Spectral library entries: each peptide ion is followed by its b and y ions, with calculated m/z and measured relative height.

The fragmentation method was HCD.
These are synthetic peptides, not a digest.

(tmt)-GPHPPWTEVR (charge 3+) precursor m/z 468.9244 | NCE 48
175.119;26 <y1>
261.155;5 <b3 2+>
274.187;35 <y2>
287.192;100 <b1>
384.244;24 <b2>
394.208;1 <y6 2+>
403.230;3 <y3>
504.278;16 <y4>
521.303;24 <b3>
690.357;17 <y5>
787.410;15 <y6>
884.462;2 <y7>

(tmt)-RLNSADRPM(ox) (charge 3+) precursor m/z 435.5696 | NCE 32
166.053;20 <y1>
193.639;7 <b1 2+>
263.106;20 <y2>
350.719;7 <b4 2+>
386.237;40 <b5 2+>
443.751;100 <b6 2+>
521.801;13 <b7 2+>
534.234;33 <y4>
570.328;13 <b8 2+>
605.271;13 <y5>
692.303;13 <y6>

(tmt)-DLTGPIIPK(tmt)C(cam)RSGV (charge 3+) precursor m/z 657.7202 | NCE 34
345.197;35 <b1>
418.241;3 <y4>
458.281;13 <b2>
516.795;57 <y7 2+>
559.329;18 <b3>
573.337;18 <y8 2+>
578.271;7 <y5>
616.350;100 <b4>
678.405;17 <y10 2+>
697.445;7 <b9 2+>
706.916;18 <y11 2+>
713.403;7 <b5>
757.440;20 <y12 2+>
777.460;3 <b10 2+>
813.982;32 <y13 2+>
826.487;65 <b6>
935.529;3 <y6>
939.571;18 <b7>
1032.582;75 <y7>
1145.666;8 <y8>
1258.750;3 <y9>
1355.803;3 <y10>
1412.824;3 <y11>

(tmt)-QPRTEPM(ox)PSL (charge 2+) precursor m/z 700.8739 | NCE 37
132.102;3 <y1>
219.134;20 <y2>
316.187;100 <y3>
358.229;75 <b1>
421.240;64 <b5 2+>
455.282;4 <b2>
469.766;27 <b6 2+>
543.284;28 <b7 2+>
591.811;4 <b8 2+>
635.327;11 <b9 2+>
712.430;2 <b4>
841.473;22 <b5>
938.526;3 <b6>
1043.519;7 <y9>
1085.561;9 <b7>
1182.614;23 <b8>

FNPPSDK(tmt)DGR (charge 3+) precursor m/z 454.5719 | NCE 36
175.119;11 <y1>
232.140;46 <y2>
262.119;12 <b2>
347.167;2 <y3>
352.716;14 <y4 2+>
410.230;5 <y5 2+>
453.746;21 <y6 2+>
502.272;100 <y7 2+>
550.799;53 <y8 2+>
607.820;1 <y9 2+>
704.425;1 <y4>
906.484;2 <y6>
1003.537;5 <y7>

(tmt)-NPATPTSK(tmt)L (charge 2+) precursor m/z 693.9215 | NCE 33
344.213;100 <b1>
387.750;2 <y5 2+>
438.274;1 <y6 2+>
441.266;4 <b2>
489.360;4 <y2>
512.303;15 <b3>
522.319;5 <y8 2+>
576.392;5 <y3>
613.351;32 <b4>
628.374;14 <b8 2+>
677.440;2 <y4>
774.492;40 <y5>
811.451;1 <b6>
875.540;10 <y6>
946.577;3 <y7>
1043.630;36 <y8>

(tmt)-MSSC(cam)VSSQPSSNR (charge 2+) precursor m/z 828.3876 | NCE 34
175.119;50 <y1>
289.162;14 <y2>
361.211;100 <b1>
376.194;14 <y3>
448.243;38 <b2>
535.275;25 <b3>
560.279;84 <y5>
688.337;13 <y6>
695.305;55 <b4>
775.369;26 <y7>
794.374;62 <b5>
862.401;46 <y8>
881.406;44 <b6>
961.470;22 <y9>
968.438;32 <b7>
1096.496;100 <b8>
1121.500;29 <y10>
1208.532;32 <y11>
1295.564;100 <y12>

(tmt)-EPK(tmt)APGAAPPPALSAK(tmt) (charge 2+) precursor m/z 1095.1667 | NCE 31
359.213;13 <b1>
376.276;15 <y1>
447.313;7 <y2>
505.316;1 <y8 2+>
534.345;12 <y3>
590.858;4 <b8 2+>
639.385;4 <b9 2+>
647.429;4 <y4>
771.956;2 <b12 2+>
813.523;14 <b3>
815.519;6 <y6>
828.498;3 <b13 2+>
872.014;1 <b14 2+>
884.561;37 <b4>
907.532;1 <b15 2+>
912.572;13 <y7>
916.064;100 <y15 2+>
1009.624;77 <y8>
1038.635;3 <b6>
1080.661;12 <y9>
1109.672;15 <b7>
1151.699;2 <y10>
1180.709;53 <b8>
1208.720;1 <y11>
1277.762;5 <b9>
1305.773;39 <y12>
1376.810;6 <y13>
1542.904;1 <b12>
1655.989;3 <b13>
1743.021;2 <b14>
1814.058;2 <b15>
1831.121;3 <y15>

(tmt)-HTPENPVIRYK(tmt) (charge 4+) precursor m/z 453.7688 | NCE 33
184.118;8 <b1 2+>
234.642;10 <b2 2+>
283.168;2 <b3 2+>
335.553;14 <y6 3+>
347.690;11 <b4 2+>
348.224;1 <y3 2+>
367.229;41 <b1>
376.276;5 <y1>
404.711;7 <b5 2+>
404.766;11 <y4 2+>
425.245;4 <b9 3+>
448.933;18 <y9 3+>
454.300;15 <y5 2+>
468.277;36 <b2>
502.826;100 <y6 2+>
539.339;5 <y2>
559.848;55 <y7 2+>
565.330;9 <b3>
624.369;25 <y8 2+>
672.896;23 <y9 2+>
694.372;4 <b4>
808.415;2 <b5>